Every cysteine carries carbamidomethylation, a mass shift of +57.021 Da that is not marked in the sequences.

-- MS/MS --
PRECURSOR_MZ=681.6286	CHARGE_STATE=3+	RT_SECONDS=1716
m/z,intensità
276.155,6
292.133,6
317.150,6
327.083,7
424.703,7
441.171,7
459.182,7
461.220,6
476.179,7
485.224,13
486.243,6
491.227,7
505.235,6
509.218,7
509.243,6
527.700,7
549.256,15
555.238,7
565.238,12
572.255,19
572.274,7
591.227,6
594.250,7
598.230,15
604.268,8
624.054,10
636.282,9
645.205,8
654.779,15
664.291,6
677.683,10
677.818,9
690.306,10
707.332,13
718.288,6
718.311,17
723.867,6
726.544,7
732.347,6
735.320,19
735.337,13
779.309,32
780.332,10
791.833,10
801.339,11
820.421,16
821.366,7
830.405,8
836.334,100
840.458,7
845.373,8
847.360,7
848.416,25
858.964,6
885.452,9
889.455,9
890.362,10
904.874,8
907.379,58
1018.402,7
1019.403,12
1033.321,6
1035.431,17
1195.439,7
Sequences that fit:
1. LSDAGQYLCQAGDDSNSNK (firm)
Error: -0.4 ppm | Matched intensity: 52% | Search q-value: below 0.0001 | Source protein: Polymeric immunoglobulin receptor (PIGR, P01833) | Residues: 212-230 | Organism: Homo sapiens
Assignments: y10-H2O(2+) at 509.22, y5 at 549.26, b6-NH3 at 555.24, b6 at 572.27, y11(2+) at 598.23, y12(2+) at 654.78, y6 at 664.29, a7 at 707.33, b7-NH3 at 718.31, b7 at 735.34, y7 at 779.31, y14-NH3(2+) at 791.83, a8 at 820.42, b8-H2O at 830.41, y8 at 836.33, b8 at 848.42, y9-NH3 at 890.36, y9 at 907.38, y10-NH3 at 1018.40, y10 at 1035.43

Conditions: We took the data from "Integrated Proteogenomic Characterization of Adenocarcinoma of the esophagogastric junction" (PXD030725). organism=Homo sapiens. Experimental condition: material: esophagogastric junction tissue. Digestion: trypsin. Mass spectrometer: autoflex.